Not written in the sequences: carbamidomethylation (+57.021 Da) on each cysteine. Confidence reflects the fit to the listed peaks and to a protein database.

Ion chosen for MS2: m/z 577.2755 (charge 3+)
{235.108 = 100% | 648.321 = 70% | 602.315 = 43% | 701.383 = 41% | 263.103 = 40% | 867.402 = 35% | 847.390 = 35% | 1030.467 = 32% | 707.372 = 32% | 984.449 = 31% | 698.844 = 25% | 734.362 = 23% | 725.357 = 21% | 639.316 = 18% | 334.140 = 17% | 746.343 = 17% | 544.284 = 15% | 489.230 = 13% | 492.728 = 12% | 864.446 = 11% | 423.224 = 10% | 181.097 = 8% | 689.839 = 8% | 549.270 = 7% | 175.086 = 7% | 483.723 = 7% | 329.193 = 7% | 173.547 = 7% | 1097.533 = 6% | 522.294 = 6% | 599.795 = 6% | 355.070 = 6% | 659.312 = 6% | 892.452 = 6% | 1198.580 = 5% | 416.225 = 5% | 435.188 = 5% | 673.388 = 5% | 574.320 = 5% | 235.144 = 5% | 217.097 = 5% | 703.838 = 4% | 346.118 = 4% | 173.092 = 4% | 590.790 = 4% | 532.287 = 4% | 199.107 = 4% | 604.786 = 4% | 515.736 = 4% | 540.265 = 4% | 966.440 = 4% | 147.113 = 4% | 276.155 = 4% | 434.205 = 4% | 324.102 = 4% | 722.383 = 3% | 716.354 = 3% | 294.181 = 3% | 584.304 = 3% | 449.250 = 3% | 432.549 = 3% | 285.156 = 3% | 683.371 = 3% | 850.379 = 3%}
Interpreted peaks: 329.193 = y3 +PGR, 416.225 = y4 +S, 544.284 = y5 +Q, 659.312 = y6 +D, 746.343 = y7 +S, 847.390 = y8 +T, 984.449 = y9 +H, 492.728 = y9++, 1097.533 = y10 +L, 549.270 = y10++, 1198.580 = y11 +T, 599.795 = y11++, 648.321 = y12++ +P, 698.844 = y13++ +T, 734.362 = y14++ +A, 263.103 = b2 +DF, 334.140 = b3 +A, 435.188 = b4 +T, 966.440 = y9-H2O, 483.723 = y9-H2O++, 540.265 = y10-H2O++, 590.790 = y11-H2O++, 639.316 = y12-H2O++, 689.839 = y13-H2O++, 725.357 = y14-H2O++, 235.108 = a2, 173.092 = int(AT), 181.097 = int(TP-H2O), 199.107 = int(TP), 449.250 = int(PTLH)
Likeliest peptide: DFATPTLHTSDQSPGR
Match confidence: almost certain, 99%
Modifications: none
Monoisotopic mass: 1728.8067 Da
Share of listed intensity explained: 61%
Backbone bonds with an ion: 12 of 15
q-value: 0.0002
Organism: Mus musculus
Residues whose order the peaks leave open: D1-F2, P14-R16

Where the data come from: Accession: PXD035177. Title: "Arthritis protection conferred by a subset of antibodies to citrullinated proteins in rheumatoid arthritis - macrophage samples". The origin of the sample is Mus musculus. Proteins were proteolysed with trypsin. MS instrument: Orbitrap Fusion Lumos | fragmentation: HCD.